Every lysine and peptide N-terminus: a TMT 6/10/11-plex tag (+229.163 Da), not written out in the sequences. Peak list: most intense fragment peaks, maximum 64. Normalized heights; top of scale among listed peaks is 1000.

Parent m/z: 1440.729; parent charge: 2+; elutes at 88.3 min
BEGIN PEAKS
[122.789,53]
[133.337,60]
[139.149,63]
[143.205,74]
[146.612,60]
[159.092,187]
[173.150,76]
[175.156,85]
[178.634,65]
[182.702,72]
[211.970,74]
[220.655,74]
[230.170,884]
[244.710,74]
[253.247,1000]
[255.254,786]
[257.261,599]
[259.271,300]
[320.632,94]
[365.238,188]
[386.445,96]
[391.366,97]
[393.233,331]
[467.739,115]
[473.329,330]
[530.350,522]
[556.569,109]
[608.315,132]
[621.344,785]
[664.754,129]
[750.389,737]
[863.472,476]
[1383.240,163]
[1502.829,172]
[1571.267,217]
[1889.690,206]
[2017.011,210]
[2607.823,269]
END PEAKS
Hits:
- YLDELILNDNMWDDGNSLGPK | probable
PTMs: only the fixed ones; Theoretical neutral mass: 2879.4417 Da; Intensity explained: 45%; Order not fixed by the main ion series: L2-D3, I6-L18, P20-K21
Explained peaks:
tag ion: 230.170
b3: 621.344
b4: 750.389
y3: 530.350
b5: 863.472
b1: 393.233
y2: 473.329
a1: 365.238
immonium W: 159.092

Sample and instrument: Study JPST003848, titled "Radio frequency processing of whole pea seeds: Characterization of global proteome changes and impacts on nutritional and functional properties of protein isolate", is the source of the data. The sample derives from Lathyrus oleraceus subsp. oleraceus. Recorded for this sample: material: seed protein isolate. Peptides were produced with trypsin as the protease. Note that the instrument was Q Exactive.